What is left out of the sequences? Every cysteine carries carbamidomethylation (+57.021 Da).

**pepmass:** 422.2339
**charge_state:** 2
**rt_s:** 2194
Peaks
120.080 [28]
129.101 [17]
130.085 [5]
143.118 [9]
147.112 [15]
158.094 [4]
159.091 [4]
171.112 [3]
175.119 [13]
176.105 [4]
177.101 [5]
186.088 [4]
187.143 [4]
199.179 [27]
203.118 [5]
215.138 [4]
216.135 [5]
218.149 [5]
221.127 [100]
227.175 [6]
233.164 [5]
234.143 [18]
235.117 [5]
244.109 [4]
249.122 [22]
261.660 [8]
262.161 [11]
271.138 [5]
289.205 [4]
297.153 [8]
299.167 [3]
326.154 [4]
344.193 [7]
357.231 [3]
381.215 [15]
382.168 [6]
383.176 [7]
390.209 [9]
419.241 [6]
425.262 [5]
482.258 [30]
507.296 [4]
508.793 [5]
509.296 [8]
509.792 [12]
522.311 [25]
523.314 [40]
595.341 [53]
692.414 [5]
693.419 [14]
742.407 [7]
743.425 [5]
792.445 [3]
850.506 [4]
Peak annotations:
147.11: y1 +K
234.14: y2 +S
381.22: y3 +F
482.26: y4 +T
595.34: y5 +I
742.41: y6 +F
249.12: b2 +TF
129.10: y1-18
130.09: y1-17
216.14: y2-18
344.19: b3-18
221.13: a2
187.14: internal IT-28
215.14: internal IT
120.08: imm F
Candidate peptides:
1) TFITFSK, probability 99%
Mods: none
Chemical formula: C41H62N8O11
Monoisotopic mass: 842.4538 Da
Mass error: -0.7 ppm
Source protein: BTAF (TBP-associated factor) homolog (btf-1, G5EF07)
Organism: Caenorhabditis elegans
Observed mass: 842.453 Da

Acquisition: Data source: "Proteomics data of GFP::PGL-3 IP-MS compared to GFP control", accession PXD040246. Sample origin: Caenorhabditis elegans. Experimental condition: material: embryos; treatment: heat stress (26 °C); extract: GFP-Trap immunoprecipitation. Digestion: trypsin. How were the spectra acquired? On Orbitrap Exploris 480, using HCD.